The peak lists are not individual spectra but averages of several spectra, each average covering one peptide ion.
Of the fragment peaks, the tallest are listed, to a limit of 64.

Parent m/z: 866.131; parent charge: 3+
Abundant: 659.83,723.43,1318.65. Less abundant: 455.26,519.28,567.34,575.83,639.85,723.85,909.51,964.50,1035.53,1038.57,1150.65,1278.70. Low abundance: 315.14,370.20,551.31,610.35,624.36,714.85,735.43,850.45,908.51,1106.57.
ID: IPSVGLGVWQIQPDAANDAIYAAVK
Certainty: 99%
Runners-up: nothing close
Mods: none
Molecular formula: C119H186N30O35
Monoisotopic mass: 2595.3697 Da
Matched intensity: 74%
Cleavages seen: 12 of 24
Order taken from the database: I1-L6, Q10-I11, P13-D14, A19-I20, Y21-K25
Peaks accounted for: 551.31 y5, 735.43 y7, 850.45 y8, 964.50 y9, 1035.53 y10, 1106.57 y11, 1318.65 y13, 659.83 y13^2, 723.85 y14^2, 567.34 b6, 624.36 b7, 723.43 b8, 909.51 b9, 1150.65 b11, 1278.70 b12, 714.85 y14-18^2, 315.14 int. WQ, 370.20 int. QIQ

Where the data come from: The material is from Zea mays. Fragmentation type: CID.